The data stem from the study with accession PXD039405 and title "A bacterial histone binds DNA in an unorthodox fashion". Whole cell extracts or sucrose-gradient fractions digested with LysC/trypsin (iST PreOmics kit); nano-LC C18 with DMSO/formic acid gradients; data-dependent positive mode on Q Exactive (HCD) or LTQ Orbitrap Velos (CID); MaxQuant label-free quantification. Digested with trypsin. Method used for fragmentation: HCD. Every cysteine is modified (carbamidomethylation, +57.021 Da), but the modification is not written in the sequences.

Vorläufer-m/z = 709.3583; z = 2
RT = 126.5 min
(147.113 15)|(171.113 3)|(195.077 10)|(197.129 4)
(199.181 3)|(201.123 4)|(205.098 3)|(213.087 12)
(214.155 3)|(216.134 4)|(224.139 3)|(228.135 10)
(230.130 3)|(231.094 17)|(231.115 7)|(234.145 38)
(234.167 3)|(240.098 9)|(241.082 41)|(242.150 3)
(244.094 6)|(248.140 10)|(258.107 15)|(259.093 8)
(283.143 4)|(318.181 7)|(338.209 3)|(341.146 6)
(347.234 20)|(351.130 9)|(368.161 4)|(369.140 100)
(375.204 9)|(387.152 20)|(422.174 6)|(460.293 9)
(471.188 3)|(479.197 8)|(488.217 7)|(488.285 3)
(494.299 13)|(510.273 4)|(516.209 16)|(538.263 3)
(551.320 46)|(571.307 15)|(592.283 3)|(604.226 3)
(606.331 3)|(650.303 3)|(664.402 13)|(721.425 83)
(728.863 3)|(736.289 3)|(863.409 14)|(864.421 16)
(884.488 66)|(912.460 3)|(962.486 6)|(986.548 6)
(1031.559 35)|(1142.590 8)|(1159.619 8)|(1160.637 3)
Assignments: 147.113 = y1 +K, 234.145 = y2 +S, 494.299 = y4 +FL, 551.320 = y5 +G, 664.402 = y6 +L, 721.425 = y7 +G, 884.488 = y8 +Y, 1031.559 = y9 +F, 1159.619 = y10 +Q, 259.093 = b2 +EE, 387.152 = b3 +Q, 216.134 = y2-H2O, 1142.590 = y10-NH3, 571.307 = y10-H2O++, 241.082 = b2-H2O, 369.140 = b3-H2O, 516.209 = b4-H2O, 736.289 = b6-H2O, 171.113 = int(GL), 201.123 = int(LS), 205.098 = int(GF), 228.135 = int(GLG), 240.098 = int(EQ-H2O), 258.107 = int(EQ), 318.181 = int(LGF), 368.161 = int(FYG), 375.204 = int(GLGF)
Possible sequences:
#1 EEQFYGLGFLSK (probable, 90%)
Modifications: none; Elemental formula: C67H96N14O20; Monoisotopic mass: 1416.6925 Da; Error: +6.7 ppm; Share of listed intensity explained: 72%; Cleavages seen: 9 of 11; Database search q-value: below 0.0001; Source protein: Uncharacterized protein (B9G79_12220, A0A1Z3N9Z4); Species: Bdellovibrio bacteriovorus; Precursor neutral mass: 1416.702 Da; Order not shown by the fragments: F9-L10